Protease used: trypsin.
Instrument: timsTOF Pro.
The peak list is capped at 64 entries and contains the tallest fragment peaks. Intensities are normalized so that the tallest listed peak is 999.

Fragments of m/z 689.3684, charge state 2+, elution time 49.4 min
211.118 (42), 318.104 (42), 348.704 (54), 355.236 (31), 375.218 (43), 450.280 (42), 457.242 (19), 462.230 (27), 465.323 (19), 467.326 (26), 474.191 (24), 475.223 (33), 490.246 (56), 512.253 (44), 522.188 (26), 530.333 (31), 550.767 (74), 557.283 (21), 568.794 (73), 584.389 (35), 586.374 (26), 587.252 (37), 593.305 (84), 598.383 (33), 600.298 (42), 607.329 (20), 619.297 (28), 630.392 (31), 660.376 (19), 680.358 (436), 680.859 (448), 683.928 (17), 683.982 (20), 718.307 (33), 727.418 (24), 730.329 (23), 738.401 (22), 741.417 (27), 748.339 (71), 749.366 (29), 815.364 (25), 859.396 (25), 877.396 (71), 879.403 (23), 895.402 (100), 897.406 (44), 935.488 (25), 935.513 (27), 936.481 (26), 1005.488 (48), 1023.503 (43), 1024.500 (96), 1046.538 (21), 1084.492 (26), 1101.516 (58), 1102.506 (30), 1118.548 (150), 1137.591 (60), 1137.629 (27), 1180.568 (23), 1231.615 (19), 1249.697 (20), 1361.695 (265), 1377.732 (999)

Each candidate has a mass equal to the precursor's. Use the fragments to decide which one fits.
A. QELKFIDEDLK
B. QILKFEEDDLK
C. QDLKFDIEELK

(B)

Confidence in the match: 0.99
Assignments:
ion	m/z
b3	355.236
y3	375.218
b4-18	465.323
y4	490.246
y8^2	512.253
b9-18^2	550.767
y9^2	568.794
y5	619.297
b5	630.392
precursor-18^2	680.358
precursor-17^2	680.859
y6-18	730.329
b6-18	741.417
y6	748.339
y7-18	877.396
y7	895.402
y8-18	1005.488
y8	1023.503
b9-17	1101.516
b9	1118.548
b10	1231.615
precursor	1377.732